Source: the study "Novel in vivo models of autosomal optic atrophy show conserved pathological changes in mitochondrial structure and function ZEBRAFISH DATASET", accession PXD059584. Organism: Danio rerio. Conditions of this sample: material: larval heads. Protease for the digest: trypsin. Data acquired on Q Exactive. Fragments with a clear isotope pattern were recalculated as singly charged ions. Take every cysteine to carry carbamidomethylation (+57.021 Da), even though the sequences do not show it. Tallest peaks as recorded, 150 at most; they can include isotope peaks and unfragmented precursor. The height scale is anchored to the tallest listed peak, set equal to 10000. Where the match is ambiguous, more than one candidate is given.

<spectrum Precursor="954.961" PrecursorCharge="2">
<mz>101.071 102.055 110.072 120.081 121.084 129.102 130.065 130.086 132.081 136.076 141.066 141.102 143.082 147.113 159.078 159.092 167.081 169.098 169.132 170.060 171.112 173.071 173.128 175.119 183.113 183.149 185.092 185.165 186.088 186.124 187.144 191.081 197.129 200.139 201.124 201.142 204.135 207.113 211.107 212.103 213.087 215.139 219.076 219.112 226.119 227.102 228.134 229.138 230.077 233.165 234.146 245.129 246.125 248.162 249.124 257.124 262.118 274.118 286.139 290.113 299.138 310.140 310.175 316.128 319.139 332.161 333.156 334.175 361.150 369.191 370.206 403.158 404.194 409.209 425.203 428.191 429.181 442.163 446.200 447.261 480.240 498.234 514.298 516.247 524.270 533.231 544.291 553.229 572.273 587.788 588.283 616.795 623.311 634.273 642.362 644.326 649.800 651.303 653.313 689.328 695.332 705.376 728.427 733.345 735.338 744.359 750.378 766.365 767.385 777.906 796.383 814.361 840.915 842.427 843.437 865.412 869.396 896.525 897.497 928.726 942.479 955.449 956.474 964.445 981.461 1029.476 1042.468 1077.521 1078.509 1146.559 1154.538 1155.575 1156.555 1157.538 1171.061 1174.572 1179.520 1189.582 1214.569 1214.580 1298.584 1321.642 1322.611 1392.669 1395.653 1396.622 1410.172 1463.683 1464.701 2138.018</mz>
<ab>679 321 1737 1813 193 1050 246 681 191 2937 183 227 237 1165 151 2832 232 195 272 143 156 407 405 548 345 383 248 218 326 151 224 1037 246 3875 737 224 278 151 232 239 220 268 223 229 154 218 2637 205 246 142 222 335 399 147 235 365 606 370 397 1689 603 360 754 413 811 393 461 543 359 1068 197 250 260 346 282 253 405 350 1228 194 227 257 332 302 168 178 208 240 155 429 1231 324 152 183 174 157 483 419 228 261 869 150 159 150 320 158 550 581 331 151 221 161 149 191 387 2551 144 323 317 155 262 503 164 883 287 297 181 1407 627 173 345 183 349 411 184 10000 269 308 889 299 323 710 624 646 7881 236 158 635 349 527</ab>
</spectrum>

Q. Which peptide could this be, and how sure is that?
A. NLW(+31.99)AAFPPDVAGNVDYK
Certainty: good, 90%

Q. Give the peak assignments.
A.
- 120.081: imm F
- 121.084: imm F M+1
- 129.102: y(1)-H2O
- 130.086: y(1)-NH3
- 136.076: imm Y
- 143.082: int(AA)
- 147.113: y(1)
- 159.092: imm W
- 171.112: int(VA)
- 185.092: int(PD-CO)
- 200.139: a(2)
- 201.142: a(2) M+1
- 211.107: b(2)-NH3
- 213.087: int(PD)
- 219.112: int(AF)
- 228.134: b(2)
- 229.138: b(2) M+1
- 245.129: int(FP)
- 262.118: int(W(+31.99)A-CO)
- 286.139: int(DVA)
- 290.113: int(W(+31.99)A)
- 310.140: int(PPD)
- 310.175: y(2)
- 332.161: int(LW(+31.99))
- 361.150: int(W(+31.99)AA)
- 409.209: int(PPDV)
- 425.203: y(3)
- 428.191: b(3)-H2O
- 429.181: b(3)-NH3
- 446.200: b(3)
- 524.270: y(4)
- 587.788: y(11)²⁺
- 588.283: b(5)
- 695.332: y(6)
- 735.338: b(6)
- 766.365: y(7)
- 1077.521: y(10)
- 1156.555: y(11)-H2O
- 1157.538: y(11)-NH3
- 1174.572: y(11)
- 1214.580: b(11)
- 1321.642: y(12)
- 1392.669: y(13)

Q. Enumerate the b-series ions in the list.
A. b2, b3, b5, b6 and b11.

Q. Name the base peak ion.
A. The peak at m/z 1174.572 is assigned to y(11), which represents the last 11 residues (PPDVAGNVDYK), charge 1+.

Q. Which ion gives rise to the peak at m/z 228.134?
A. Peak m/z 228.134 -> b(2): the first 2 residues (NL), charge 1+.

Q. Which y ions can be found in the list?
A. y1, y2, y3, y4, y6, y7, y10, y11, y12 and y13.